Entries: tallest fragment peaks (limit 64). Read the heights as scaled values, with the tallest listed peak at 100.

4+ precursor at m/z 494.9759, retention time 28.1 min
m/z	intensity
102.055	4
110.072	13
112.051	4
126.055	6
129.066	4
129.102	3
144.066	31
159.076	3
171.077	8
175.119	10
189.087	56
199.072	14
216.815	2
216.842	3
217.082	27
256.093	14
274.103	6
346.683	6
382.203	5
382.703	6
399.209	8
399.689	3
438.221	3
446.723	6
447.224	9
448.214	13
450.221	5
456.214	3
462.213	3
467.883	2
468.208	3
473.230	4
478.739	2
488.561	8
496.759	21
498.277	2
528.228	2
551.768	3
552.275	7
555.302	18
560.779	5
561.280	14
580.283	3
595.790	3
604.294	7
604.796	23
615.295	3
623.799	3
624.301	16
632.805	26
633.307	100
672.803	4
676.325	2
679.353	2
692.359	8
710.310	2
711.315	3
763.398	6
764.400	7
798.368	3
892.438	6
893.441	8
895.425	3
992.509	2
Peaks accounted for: 102.055 Imm-E, 110.072 Imm-H, 175.119 y1, 399.689 y7^2+, 448.214 y8^2+, 528.228 y9^2+, 580.283 b6, 679.353 b7, 798.368 y7, 895.425 y8
Candidate: VHQGTGVNEC[Carbamidomethyl]PPC[Carbamidomethyl]AHSAR (0.90)
Molecular formula: C79H125N29O27S2
Calculated monoisotopic mass: 1975.8741 Da
Matched intensity: 9%
Precursor neutral mass: 1975.874 Da
Stretches of unproven order: V1-G6, N8-E9, P12-A17

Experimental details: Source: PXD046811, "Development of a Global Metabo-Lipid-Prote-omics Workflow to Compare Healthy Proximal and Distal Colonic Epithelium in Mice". Organism of origin: Mus musculus. Sample details: genotype: wild type; health: healthy. The digestion used trypsin. Peptides were fragmented with HCD and the spectra were recorded on Q Exactive HF-X.